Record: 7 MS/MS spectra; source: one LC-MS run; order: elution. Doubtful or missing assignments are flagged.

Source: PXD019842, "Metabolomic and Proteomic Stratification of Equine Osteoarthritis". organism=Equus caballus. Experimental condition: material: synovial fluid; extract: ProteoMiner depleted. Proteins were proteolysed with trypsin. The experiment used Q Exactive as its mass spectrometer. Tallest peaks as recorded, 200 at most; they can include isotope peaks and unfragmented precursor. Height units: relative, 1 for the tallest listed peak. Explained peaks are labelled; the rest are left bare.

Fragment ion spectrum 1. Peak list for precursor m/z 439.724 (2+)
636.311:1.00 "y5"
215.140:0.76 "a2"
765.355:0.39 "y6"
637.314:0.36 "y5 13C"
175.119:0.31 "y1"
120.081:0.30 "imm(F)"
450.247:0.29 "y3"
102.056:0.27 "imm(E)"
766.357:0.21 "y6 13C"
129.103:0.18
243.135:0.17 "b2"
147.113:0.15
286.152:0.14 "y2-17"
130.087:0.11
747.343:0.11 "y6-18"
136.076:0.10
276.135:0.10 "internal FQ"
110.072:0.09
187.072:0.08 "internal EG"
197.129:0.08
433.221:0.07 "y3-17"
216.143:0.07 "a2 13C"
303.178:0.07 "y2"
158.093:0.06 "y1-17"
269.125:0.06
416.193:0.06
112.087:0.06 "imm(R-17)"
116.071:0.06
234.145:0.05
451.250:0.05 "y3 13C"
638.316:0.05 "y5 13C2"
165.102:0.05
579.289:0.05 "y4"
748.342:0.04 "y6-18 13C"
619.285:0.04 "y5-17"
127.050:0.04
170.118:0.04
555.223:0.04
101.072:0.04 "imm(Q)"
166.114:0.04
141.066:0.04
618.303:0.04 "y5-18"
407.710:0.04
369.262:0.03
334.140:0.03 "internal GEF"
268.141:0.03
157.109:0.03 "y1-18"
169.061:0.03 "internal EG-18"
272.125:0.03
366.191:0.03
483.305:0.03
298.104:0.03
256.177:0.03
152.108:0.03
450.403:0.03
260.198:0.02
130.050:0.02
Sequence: LEGEFQR (confidence 0.99)
Modified residues: none
Taxon: Equus caballus

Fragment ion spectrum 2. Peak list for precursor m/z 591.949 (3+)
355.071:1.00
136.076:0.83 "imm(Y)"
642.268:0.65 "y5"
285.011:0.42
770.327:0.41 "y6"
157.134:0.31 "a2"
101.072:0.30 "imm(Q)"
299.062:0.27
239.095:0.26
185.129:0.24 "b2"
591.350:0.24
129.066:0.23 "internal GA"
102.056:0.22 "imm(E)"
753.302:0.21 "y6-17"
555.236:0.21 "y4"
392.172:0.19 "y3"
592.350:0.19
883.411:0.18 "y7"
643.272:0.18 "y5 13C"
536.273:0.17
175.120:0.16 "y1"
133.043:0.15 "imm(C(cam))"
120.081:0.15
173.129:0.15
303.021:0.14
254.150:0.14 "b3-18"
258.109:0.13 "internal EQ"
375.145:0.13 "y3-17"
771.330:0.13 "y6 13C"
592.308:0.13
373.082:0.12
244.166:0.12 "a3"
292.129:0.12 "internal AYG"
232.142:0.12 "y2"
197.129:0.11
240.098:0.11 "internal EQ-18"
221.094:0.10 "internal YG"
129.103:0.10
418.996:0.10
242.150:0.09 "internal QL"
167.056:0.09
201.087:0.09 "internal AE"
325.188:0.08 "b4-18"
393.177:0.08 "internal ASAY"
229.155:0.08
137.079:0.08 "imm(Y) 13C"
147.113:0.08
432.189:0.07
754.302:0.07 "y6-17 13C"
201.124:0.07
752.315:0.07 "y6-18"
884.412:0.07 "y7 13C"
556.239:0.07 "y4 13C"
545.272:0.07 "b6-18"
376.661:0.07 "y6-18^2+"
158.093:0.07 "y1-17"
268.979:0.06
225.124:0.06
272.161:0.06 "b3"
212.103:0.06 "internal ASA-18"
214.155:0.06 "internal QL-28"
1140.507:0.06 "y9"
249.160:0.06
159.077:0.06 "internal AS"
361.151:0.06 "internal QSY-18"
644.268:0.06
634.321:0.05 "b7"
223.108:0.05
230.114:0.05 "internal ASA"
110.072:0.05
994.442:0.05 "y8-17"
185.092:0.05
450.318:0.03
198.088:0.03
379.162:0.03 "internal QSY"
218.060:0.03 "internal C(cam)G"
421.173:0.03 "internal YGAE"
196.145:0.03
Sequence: LASAYGAEQLQSYC(cam)GR (confidence 0.99)
Modified residues: carbamidomethylation on C14
Taxon: Equus caballus

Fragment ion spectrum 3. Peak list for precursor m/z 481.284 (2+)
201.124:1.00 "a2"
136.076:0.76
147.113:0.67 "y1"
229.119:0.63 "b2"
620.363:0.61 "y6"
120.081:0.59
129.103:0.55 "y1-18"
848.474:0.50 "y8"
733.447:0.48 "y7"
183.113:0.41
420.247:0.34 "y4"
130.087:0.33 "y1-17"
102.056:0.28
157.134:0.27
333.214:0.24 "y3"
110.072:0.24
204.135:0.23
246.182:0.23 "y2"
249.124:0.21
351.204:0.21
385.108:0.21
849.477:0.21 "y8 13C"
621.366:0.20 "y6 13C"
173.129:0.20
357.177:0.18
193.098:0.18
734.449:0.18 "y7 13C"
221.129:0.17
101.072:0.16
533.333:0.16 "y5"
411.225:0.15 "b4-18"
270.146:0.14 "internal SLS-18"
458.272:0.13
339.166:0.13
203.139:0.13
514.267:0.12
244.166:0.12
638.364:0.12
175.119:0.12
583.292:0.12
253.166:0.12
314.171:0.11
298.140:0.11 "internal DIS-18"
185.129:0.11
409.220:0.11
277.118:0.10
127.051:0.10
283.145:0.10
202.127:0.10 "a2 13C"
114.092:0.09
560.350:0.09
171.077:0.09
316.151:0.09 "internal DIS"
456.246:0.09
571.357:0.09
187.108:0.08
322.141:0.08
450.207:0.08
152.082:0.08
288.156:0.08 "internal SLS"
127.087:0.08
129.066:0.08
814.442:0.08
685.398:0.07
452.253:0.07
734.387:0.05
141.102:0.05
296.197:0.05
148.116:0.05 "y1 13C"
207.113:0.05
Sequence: IDISLSSVK (confidence 0.99)
Modified residues: none
Taxon: Equus caballus

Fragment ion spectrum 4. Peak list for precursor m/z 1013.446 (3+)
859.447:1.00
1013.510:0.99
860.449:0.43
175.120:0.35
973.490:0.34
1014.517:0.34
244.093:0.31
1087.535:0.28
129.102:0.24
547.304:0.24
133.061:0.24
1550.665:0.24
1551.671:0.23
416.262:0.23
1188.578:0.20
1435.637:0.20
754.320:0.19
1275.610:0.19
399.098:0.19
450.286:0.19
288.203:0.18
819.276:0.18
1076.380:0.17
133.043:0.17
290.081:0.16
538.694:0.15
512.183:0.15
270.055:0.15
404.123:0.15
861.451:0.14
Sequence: unassigned

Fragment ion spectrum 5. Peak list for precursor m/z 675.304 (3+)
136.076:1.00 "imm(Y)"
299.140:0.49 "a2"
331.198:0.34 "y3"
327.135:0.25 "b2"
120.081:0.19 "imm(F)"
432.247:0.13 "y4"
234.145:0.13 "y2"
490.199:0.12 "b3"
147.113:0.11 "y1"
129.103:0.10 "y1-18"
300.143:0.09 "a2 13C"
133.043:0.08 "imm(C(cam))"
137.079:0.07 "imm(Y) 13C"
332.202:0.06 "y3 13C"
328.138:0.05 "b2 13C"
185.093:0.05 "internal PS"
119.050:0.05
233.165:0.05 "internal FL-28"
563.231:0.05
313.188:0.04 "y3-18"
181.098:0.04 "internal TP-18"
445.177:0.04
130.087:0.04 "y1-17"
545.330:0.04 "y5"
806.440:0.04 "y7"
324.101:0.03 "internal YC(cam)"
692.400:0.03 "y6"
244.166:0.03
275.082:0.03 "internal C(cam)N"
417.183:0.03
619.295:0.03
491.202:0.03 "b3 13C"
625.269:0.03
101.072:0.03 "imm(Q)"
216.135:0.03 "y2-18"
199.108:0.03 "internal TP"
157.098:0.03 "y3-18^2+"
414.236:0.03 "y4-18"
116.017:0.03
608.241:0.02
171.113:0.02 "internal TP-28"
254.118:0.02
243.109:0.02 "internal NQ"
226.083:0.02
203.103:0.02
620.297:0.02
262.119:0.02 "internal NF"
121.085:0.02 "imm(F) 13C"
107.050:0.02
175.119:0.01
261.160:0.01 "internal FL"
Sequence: YYYYYC(cam)NQNFLTPSK (confidence 0.99)
Modified residues: carbamidomethylation on C6
Taxon: Equus caballus

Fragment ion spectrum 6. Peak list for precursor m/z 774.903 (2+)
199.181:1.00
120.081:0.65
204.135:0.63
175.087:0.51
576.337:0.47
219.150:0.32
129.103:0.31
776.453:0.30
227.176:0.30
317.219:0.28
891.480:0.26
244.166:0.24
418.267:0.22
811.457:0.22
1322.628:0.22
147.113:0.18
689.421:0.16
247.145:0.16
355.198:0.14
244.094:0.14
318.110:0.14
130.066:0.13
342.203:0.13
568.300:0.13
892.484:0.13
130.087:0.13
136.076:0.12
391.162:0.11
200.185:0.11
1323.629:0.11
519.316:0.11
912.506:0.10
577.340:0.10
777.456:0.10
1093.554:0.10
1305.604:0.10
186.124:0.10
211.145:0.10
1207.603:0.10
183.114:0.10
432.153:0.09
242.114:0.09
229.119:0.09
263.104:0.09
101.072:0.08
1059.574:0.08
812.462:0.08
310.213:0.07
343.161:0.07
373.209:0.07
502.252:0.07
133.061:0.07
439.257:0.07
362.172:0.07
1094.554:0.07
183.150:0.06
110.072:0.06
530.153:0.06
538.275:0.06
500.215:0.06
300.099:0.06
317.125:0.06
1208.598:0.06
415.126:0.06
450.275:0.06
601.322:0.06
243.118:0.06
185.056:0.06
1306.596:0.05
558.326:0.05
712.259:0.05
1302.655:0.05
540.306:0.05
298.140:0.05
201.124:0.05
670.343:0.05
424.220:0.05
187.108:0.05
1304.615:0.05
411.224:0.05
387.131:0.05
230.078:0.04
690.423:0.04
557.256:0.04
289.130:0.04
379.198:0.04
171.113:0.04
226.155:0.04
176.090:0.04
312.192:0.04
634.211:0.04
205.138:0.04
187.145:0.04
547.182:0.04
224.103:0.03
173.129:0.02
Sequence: unknown

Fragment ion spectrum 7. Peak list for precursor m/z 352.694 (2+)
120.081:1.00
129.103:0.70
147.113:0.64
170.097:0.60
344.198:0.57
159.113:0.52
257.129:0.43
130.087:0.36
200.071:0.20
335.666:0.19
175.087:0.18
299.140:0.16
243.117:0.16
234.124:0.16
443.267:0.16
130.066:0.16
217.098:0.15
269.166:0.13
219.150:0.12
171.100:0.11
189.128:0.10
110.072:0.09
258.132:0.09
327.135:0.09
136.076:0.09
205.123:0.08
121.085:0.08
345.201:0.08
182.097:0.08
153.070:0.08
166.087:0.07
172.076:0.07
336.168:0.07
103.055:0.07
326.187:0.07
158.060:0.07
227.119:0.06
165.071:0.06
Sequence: none found